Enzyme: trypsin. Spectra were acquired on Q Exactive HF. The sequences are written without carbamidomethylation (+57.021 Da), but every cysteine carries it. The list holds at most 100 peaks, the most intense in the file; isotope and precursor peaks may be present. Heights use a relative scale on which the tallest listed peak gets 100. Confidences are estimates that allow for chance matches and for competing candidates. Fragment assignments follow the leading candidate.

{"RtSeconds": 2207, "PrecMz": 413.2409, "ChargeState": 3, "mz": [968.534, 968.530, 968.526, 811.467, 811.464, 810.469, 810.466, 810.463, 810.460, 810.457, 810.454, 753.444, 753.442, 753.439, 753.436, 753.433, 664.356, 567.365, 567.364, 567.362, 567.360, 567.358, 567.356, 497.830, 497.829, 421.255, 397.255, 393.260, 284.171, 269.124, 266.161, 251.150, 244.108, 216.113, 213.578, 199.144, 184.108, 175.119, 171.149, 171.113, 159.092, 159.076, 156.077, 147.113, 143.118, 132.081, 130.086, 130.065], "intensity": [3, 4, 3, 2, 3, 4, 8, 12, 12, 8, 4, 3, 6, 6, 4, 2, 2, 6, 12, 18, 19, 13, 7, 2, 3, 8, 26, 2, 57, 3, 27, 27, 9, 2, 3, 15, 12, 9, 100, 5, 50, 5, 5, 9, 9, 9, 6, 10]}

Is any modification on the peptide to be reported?
No, none.

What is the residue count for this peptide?
A total of 12 residues.

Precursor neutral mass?
1236.701 Da, where the mass equals 3 times (m/z − 1.00728).

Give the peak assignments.
147.113 [y1 +K] | 284.171 [y2 +H] | 397.255 [y3 +L] | 567.362 [y5 +GI] | 753.442 [y6 +W] | 810.463 [y7 +G] | 968.530 [y9 +GT] | 199.144 [b2 +VV] | 130.086 [y1-17] | 266.161 [y2-18] | 171.149 [a2] | 143.118 [internal VA-28] | 159.076 [internal GT] | 171.113 [internal VA] | 216.113 [internal GW-28] | 244.108 [internal GW] | 251.150 [internal LH] | 421.255 [internal GILH] | 159.092 [immonium W] | 811.464 [y7 M+1]

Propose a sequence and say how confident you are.
VVAGTGWGILHK
Match probability: 99%

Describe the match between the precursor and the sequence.
Using the theoretical m/z of 413.2399, one obtains an error of +2.4 ppm.

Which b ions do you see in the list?
b2.